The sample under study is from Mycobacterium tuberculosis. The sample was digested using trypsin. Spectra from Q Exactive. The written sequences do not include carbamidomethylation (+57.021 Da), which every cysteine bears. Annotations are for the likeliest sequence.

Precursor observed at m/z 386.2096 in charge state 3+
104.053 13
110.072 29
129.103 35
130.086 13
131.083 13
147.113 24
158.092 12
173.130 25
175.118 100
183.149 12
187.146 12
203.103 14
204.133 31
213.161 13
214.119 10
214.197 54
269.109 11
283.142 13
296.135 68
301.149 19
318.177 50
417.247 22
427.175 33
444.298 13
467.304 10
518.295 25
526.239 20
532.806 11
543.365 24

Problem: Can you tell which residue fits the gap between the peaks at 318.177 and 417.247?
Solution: The gap is 99.070, which matches valine (V), residue mass 99.068.

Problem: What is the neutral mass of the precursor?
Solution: It comes to 1155.607 Da, via (m/z − 1.00728) × 3.

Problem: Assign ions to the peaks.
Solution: 147.113 = y1 | 204.133 = y2 | 318.177 = y3 | 417.247 = y4 | 518.295 = y5 | 296.135 = b3 | 427.175 = b4 | 526.239 = b5 | 129.103 = y1-18 | 130.086 = y1-17 | 301.149 = y3-17 | 131.083 = a2 | 213.161 = internal VL | 214.119 = internal VN | 269.109 = internal HM | 104.053 = imm M | 110.072 = imm H

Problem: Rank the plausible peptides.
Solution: SAHMVLTVNGK
Match confidence: almost certain
Lower-ranked matches: none in contention